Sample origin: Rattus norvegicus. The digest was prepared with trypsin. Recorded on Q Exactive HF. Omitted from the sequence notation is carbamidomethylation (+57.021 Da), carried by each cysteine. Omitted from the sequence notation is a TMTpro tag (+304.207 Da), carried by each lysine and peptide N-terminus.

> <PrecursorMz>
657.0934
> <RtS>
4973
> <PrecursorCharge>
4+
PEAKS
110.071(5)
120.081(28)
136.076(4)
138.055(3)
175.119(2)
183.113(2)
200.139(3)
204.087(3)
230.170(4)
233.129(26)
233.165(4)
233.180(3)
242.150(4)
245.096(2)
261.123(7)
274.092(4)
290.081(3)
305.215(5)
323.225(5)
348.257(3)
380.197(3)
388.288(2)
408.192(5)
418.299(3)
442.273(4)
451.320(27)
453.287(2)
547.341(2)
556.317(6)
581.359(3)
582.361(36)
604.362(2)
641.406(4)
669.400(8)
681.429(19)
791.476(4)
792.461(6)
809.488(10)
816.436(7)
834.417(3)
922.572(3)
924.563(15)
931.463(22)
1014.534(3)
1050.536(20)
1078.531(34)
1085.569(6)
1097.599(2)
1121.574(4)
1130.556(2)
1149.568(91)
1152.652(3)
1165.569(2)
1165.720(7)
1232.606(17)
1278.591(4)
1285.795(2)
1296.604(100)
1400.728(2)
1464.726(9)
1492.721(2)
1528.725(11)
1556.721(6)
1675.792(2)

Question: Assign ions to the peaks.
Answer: 110.071 imm H | 120.081 imm F | 136.076 imm Y | 233.129 internal-PY-CO | 242.150 internal-IQ | 245.096 internal-M[+15.9949]P | 261.123 internal-PY | 305.215 whole tag | 408.192 internal-PYF | 442.273 b1+ | 451.320 y1+ | 556.317 b2+ | 582.361 y2+ | 641.406 a3+ | 669.400 b3+ | 681.429 y3+ | 791.476 y4-H2O+ | 792.461 y4-NH3+ | 809.488 y4+ | 816.436 b4+ | 922.572 y5+ | 931.463 b5+ | 1014.534 b6-CH4SO+ | 1050.536 a6+ | 1078.531 b6+ | 1085.569 b7-CH4SO+ | 1121.574 a7+ | 1149.568 b7+ | 1232.606 b8-CH4SO+ | 1278.591 b8-H2O+ | 1296.604 b8+ | 1492.721 b10-CH4SO+ | 1528.725 a10+ | 1556.721 b10+

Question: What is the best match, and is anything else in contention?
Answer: HNIM[+15.9949]DFAM[+15.9949]PYFIQVMK (prob. 99%)

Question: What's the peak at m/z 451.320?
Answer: m/z 451.320 is due to y1+, that is, the last residue (K), charge 1+.

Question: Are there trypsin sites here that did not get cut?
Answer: None present.

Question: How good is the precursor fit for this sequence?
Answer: Since the calculated m/z is 657.0935, the error works out to -0.2 ppm.

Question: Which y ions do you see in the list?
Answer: y1, y2, y3, y4 and y5.